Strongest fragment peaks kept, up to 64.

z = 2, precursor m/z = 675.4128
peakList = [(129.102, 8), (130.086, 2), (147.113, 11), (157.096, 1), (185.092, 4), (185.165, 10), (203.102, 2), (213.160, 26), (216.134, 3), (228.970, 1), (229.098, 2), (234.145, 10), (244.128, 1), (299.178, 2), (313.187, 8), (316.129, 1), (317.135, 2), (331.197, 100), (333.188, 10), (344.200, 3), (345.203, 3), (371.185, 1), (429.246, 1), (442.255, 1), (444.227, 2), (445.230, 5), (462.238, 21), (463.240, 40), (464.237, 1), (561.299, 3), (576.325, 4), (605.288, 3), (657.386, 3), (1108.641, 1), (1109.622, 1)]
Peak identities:
m/z 147.113: y1+ +K
m/z 1108.641: y9+
m/z 129.102: y1-H2O+
m/z 130.086: y1-NH3+
Top candidate: KIPYIYVPTKK [0.60]; else anything else [0.40]
Measured neutral mass: 1348.811 Da

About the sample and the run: The sample: organism: Metallosphaera javensis and Candidatus Micrarchaeota ARM-1; material: whole cells; treatment: co-culture with symbiont ARM-1. enzyme=trypsin. Mass spectrometer: Orbitrap Exploris 480. Fragmentation method: HCD.